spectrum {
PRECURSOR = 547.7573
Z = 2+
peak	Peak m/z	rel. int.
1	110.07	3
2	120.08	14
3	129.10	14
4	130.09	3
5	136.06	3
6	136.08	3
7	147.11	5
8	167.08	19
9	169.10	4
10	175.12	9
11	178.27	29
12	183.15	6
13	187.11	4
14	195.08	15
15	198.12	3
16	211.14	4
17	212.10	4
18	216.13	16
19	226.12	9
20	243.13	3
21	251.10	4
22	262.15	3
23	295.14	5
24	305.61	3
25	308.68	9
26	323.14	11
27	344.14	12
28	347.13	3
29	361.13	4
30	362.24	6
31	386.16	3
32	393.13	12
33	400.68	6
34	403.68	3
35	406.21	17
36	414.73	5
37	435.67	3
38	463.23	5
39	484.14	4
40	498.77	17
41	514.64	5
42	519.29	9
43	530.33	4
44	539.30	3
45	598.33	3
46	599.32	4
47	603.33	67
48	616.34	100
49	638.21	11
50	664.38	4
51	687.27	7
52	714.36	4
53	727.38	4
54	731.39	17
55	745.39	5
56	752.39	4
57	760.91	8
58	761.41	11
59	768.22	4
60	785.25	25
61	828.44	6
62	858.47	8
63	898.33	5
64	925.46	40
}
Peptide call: VS[Phospho]PQPMISR
Confidence: very strong, 99%
Mods: phosphorylation on S2; Elemental formula: C43H76N13O16PS; Calculated mass: 1093.4991 Da; Mass error: +0.8 ppm
Identified fragments: 175.12 y1 | 262.15 y2 | 603.33 y5 | 731.39 y6 | 828.44 y7 | 414.73 y7 2+ | 714.36 y6-NH3 | 169.10 b2-H3PO4 | 498.77 precursor-H3PO4 2+

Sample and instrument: The study's record names Saccharomyces cerevisiae and Homo sapiens. The sample: extract: phosphopeptides (Fe(III)-IMAC enrichment). Acquisition instrument: Orbitrap Fusion Lumos.